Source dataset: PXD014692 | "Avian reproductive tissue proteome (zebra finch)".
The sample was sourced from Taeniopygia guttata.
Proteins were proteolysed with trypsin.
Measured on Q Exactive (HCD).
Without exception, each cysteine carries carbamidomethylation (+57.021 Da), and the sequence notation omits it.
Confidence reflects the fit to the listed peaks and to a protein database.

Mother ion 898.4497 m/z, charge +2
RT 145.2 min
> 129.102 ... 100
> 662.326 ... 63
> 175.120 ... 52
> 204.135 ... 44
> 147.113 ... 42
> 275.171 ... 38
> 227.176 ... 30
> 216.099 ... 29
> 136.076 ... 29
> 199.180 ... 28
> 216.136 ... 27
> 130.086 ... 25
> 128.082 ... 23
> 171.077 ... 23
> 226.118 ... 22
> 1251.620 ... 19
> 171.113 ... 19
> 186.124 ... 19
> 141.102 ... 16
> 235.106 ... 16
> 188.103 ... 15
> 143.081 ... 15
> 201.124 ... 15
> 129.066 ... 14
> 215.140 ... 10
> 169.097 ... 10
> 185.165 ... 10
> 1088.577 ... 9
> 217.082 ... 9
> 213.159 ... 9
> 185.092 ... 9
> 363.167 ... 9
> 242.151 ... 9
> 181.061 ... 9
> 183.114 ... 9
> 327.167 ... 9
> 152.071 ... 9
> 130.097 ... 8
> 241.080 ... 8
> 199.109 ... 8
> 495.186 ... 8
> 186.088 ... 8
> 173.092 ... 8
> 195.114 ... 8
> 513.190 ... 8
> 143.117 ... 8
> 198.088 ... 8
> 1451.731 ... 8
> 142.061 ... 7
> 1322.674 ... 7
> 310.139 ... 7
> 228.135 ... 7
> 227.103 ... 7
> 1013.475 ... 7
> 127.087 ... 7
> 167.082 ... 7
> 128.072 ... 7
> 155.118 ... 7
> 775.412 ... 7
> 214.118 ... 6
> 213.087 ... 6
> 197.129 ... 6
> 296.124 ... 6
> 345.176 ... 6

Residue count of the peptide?
Peptide length = 16 residues.

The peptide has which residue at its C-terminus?
Lysine, written K.

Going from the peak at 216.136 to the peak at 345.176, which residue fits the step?
Gap: 129.040 | Match: glutamate (E) | Residue mass: 129.043

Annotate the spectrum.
{"129.102": "y1-H2O", "130.086": "y1-NH3", "136.076": "immonium Y", "147.113": "y1", "186.124": "y2-H2O", "199.109": "b2-NH3", "204.135": "y2", "216.136": "b2", "228.135": "int. VAG", "275.171": "y3", "327.167": "b3-H2O", "345.176": "b3", "775.412": "y7", "1088.577": "y10", "1322.674": "y12", "1451.731": "y13"}

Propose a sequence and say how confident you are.
SKEEAYEAICQLVAGK
Estimated confidence: 0.99

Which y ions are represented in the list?
y1, y2, y3, y7, y10, y12 and y13.